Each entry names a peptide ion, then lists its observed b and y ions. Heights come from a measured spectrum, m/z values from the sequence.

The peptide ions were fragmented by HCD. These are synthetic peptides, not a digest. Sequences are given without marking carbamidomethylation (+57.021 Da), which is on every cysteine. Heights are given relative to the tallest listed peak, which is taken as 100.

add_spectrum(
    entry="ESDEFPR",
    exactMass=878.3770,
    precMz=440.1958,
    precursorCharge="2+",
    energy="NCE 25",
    MZ=np.array([175.119,217.082,272.172,332.109,332.158,375.674,419.240,548.283,663.310,750.342]),
    intensity=np.array([12,8,100,3,3,2,73,25,30,10]),
    label=["y1","b2","y2","b3","y5(2+)","y6(2+)","y3","y4","y5","y6"]
)

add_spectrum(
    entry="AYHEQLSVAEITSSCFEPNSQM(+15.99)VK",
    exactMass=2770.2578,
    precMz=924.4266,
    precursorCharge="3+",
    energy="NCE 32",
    MZ=np.array([147.113,246.181,372.167,393.217,410.205,464.730,500.248,501.209,521.275,564.770,608.307,621.312,629.268,671.836,722.350,742.352,819.403,829.384,928.452,948.445,999.489,1095.514,1128.532,1241.616,1255.545,1342.577,1429.609,1530.656]),
    intensity=np.array([7,4,8,12,14,6,11,12,5,20,11,3,19,12,4,30,100,22,20,21,35,27,74,17,12,11,8,5]),
    label=["y1","y2","b3","y3","y7(2+)","b8(2+)","b9(2+)","b4","y4","b10(2+)","y5","b11(2+)","b5","b12(2+)","y6","b6","y7","b7","b8","y8","b9","y9","b10","b11","y10","y11","y12","y13"]
)

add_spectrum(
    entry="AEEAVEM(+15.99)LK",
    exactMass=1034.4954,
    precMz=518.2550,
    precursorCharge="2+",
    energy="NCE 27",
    MZ=np.array([147.113,201.087,260.197,318.175,330.130,353.694,401.167,407.232,418.215,482.736,500.235,536.275,635.343,706.380,835.423,964.466]),
    intensity=np.array([5,100,5,8,24,3,14,12,4,2,7,51,43,58,93,2]),
    label=["y1","b2","y2","y5(2+)","b3","y6(2+)","b4","y3","y7(2+)","y8(2+)","b5","y4","y5","y6","y7","y8"]
)

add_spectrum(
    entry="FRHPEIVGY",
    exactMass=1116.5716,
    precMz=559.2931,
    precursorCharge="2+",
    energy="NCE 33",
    MZ=np.array([182.081,239.103,304.177,334.169,338.171,390.711,440.245,441.236,468.756,538.288,667.331,677.350,780.415,879.484,936.505]),
    intensity=np.array([33,35,12,100,7,53,13,26,7,2,88,2,59,21,14]),
    label=["y1","y2","b2","b5(2+)","y3","b6(2+)","b7(2+)","b3","b8(2+)","b4","b5","y6","b6","b7","b8"]
)

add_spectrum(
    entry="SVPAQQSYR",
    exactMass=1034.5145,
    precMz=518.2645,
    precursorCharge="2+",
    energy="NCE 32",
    MZ=np.array([175.119,187.108,338.182,341.169,425.214,553.273,681.331,752.369,849.421]),
    intensity=np.array([4,8,2,2,100,13,25,26,50]),
    label=["y1","b2","y2","y5(2+)","y3","y4","y5","y6","y7"]
)

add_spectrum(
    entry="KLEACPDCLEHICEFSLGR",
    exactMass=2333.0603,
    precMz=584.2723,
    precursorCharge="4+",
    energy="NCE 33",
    MZ=np.array([175.119,216.632,232.140,242.186,290.166,301.652,345.224,371.229,432.257,442.266,559.774,578.264,579.325,602.297,624.296,677.300,680.838,708.367,733.842,760.853,813.857,814.376,818.366,866.893,868.398,878.379,974.407,981.482,1118.541,1216.534,1247.584]),
    intensity=np.array([14,1,26,9,1,1,33,18,100,42,30,22,43,71,15,14,21,25,7,56,9,22,29,41,75,13,4,39,23,7,10]),
    label=["y1","y4(2+)","y2","b2","y5(2+)","b5(2+)","y3","b3","y4","b4","y9(2+)","y14(3+)","y5","b5","y10(2+)","b11(2+)","y11(2+)","y6","b12(2+)","y12(2+)","b13(2+)","b7","y13(2+)","y14(2+)","y7","b14(2+)","b8","y8","y9","b10","y10"]
)

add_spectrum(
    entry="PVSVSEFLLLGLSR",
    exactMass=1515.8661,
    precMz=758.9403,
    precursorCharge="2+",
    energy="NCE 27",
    MZ=np.array([175.119,197.128,262.151,284.160,375.235,383.229,432.257,470.261,545.341,599.304,658.425,746.372,771.509,859.456,918.577,972.540,1047.620,1085.624,1134.652,1233.720,1320.752,1419.821]),
    intensity=np.array([3,41,7,30,5,12,33,6,23,6,25,6,23,6,33,6,24,4,77,20,100,9]),
    label=["y1","b2","y2","b3","y3","b4","y4","b5","y5","b6","y6","b7","y7","b8","y8","b9","y9","b10","y10","y11","y12","y13"]
)

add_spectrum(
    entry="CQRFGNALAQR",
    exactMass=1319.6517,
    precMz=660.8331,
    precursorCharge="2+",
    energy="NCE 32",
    MZ=np.array([175.119,289.096,303.178,374.215,382.169,417.687,445.198,474.229,487.299,509.748,516.789,558.336,573.777,580.818,592.266,649.287,672.379,729.400,763.330,834.368,876.469,947.452,1018.489,1146.547]),
    intensity=np.array([82,25,13,23,13,29,28,7,16,7,12,20,3,8,3,5,10,67,12,42,100,49,56,45]),
    label=["y1","b2","y2","y3","b6(2+)","b7(2+)","b3","b8(2+)","y4","b9(2+)","y9(2+)","y5","b10(2+)","y10(2+)","b4","b5","y6","y7","b6","b7","y8","b8","b9","b10"]
)

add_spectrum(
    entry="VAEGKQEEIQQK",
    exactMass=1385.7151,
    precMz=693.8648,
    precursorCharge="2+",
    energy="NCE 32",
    MZ=np.array([147.113,171.113,275.171,300.155,403.230,485.272,515.780,516.314,544.291,608.812,613.330,644.331,645.357,742.373,774.399,871.416,902.458,984.500,1087.574,1112.558,1216.617,1240.617]),
    intensity=np.array([48,100,59,20,35,25,33,24,89,83,20,77,36,20,40,63,63,68,57,34,28,22]),
    label=["y1","b2","y2","b3","y3","b5","y8(2+)","y4","y9(2+)","y10(2+)","b6","y11(2+)","y5","b7","y6","b8","y7","b9","y9","b10","y10","b11"]
)

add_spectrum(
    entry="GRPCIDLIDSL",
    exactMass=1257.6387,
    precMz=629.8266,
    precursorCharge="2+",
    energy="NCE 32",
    MZ=np.array([132.102,214.130,219.134,334.161,350.166,406.708,463.250,471.213,520.763,564.279,584.297,601.316,699.324,812.408,925.492,1040.519,1127.551]),
    intensity=np.array([24,11,50,8,13,25,15,4,4,3,11,2,75,100,61,73,13]),
    label=["y1","b2","y2","y3","b6(2+)","b7(2+)","b8(2+)","b4","b9(2+)","b10(2+)","b5","y10(2+)","b6","b7","b8","b9","b10"]
)

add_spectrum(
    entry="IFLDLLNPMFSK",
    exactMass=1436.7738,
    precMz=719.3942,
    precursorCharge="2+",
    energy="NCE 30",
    MZ=np.array([147.113,234.145,261.160,374.244,381.213,489.271,602.355,609.307,723.349,836.433,949.518,1064.544,1177.629,1324.697]),
    intensity=np.array([7,13,100,9,16,23,11,65,49,50,30,72,93,18]),
    label=["y1","y2","b2","b3","y3","b4","b5","y5","y6","y7","y8","y9","y10","y11"]
)

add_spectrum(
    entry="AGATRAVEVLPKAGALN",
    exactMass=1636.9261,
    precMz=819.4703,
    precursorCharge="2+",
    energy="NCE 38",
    MZ=np.array([129.066,133.061,200.103,246.145,301.151,378.704,428.238,445.241,457.252,528.289,573.336,627.357,632.872,661.383,670.388,696.902,756.400,855.468,968.552,1193.700]),
    intensity=np.array([2,8,14,8,2,6,3,3,5,3,2,6,12,9,11,1,51,52,100,9]),
    label=["b2","y1","b3","y2","b4","b8(2+)","b9(2+)","y5","b5","b6","y6","b7","b13(2+)","b14(2+)","y7","b15(2+)","b8","b9","b10","b12"]
)

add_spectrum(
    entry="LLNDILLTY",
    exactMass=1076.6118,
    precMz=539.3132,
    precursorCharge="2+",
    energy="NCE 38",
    MZ=np.array([182.081,227.175,283.129,341.218,456.245,569.329,682.413]),
    intensity=np.array([100,39,70,7,66,32,10]),
    label=["y1","b2","y2","b3","b4","b5","b6"]
)